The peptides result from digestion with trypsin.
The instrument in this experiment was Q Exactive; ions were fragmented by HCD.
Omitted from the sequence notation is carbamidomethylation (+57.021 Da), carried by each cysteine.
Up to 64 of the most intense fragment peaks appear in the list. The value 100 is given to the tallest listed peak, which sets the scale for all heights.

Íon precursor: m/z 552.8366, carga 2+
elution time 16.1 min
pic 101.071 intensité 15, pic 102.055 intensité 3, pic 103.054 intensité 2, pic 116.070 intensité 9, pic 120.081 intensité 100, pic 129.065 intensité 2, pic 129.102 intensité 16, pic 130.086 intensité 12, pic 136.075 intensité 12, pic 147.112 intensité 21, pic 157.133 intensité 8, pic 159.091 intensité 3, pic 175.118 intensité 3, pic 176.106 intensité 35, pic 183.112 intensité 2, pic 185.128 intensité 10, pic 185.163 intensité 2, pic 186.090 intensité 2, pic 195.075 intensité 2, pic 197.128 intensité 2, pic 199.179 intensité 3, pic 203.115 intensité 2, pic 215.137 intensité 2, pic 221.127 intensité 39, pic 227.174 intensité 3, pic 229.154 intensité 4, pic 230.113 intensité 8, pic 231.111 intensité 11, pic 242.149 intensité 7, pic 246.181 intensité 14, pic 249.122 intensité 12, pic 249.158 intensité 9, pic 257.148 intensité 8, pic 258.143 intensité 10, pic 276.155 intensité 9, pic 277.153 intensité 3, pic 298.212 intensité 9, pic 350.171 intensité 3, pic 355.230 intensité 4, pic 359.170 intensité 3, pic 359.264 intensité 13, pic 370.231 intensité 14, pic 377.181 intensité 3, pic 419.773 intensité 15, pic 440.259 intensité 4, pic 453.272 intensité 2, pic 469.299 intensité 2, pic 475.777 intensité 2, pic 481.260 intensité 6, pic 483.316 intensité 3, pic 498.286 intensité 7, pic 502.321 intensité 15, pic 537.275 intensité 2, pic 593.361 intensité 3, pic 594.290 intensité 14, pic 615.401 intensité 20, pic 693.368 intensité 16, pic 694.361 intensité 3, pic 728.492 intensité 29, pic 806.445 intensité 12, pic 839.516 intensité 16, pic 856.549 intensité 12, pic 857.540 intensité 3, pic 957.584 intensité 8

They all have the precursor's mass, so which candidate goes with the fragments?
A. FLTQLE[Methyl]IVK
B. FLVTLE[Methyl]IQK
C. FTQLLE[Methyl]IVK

C, which is FTQLLE[Methyl]IVK. Per candidate, the matched b and y ions number 6 for A, 2 for B and 10 for C.

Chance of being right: 90%
Marked peaks:
* 147.112 = y1
* 246.181 = y2
* 359.264 = y3
* 502.321 = y4
* 615.401 = y5
* 728.492 = y6
* 856.549 = y7
* 957.584 = y8
* 249.122 = b2
* 377.181 = b3
* 129.102 = y1-H2O
* 130.086 = y1-NH3
* 229.154 = y2-NH3
* 839.516 = y7-NH3
* 419.773 = y7-H2O 2+
* 231.111 = b2-H2O
* 359.170 = b3-H2O
* 221.127 = a2
* 199.179 = LL-CO internal
* 227.174 = LL internal
* 230.113 = TQ internal
* 242.149 = QL internal
* 257.148 = LE[Methyl] internal
* 355.230 = QLL internal
* 370.231 = LLE[Methyl] internal
* 469.299 = LE[Methyl]IV internal
* 483.316 = LLE[Methyl]I internal
* 498.286 = QLLE[Methyl] internal
* 101.071 = imm Q
* 120.081 = imm F